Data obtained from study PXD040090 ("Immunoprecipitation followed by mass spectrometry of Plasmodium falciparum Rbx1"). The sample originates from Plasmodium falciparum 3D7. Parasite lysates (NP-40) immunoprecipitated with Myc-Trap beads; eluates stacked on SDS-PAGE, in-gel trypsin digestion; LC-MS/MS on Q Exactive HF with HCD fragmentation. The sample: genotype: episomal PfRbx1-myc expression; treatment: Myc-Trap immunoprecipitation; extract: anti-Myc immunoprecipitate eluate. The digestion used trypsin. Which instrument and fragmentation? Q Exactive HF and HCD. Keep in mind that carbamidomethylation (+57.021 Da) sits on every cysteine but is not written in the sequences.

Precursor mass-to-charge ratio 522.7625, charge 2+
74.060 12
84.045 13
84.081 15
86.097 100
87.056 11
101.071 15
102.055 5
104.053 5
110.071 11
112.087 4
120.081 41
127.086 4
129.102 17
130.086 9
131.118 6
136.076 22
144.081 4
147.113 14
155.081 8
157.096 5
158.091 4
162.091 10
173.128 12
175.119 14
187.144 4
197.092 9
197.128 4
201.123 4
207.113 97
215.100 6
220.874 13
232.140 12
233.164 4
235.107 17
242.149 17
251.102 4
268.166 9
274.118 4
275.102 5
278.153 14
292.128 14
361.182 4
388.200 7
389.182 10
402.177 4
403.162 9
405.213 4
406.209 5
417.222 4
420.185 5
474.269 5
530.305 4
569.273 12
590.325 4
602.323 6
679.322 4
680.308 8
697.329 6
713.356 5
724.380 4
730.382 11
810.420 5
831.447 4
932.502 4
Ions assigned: 147.113: y1 +K, 278.153: y2 +M, 406.209: y3 +Q, 569.273: y4 +Y, 697.329: y5 +Q, 810.420: y6 +I, 235.107: b2 +SF, 129.102: y1-H2O, 130.086: y1-NH3, 388.200: y3-H2O, 389.182: y3-NH3, 680.308: y5-NH3, 207.113: a2, 242.149: internal IQ, 292.128: internal QY, 405.213: internal IQY, 420.185: internal QYQ, 84.045: immonium Q-NH3, 84.081: immonium K-NH3, 86.097: immonium L/I, 101.071: immonium Q, 104.053: immonium M, 120.081: immonium F, 136.076: immonium Y
Assignment: SFIQYQMK - almost certain
Formula: C48H73N11O13S
Precursor mass error: -0.5 ppm
Share of listed intensity explained: 65%
Backbone bonds with an ion: 6 of 7
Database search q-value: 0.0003
Protein: ATP-dependent RNA helicase, putative (PF3D7_0602100, C6KSM1)
Order not shown by the fragments: S1-F2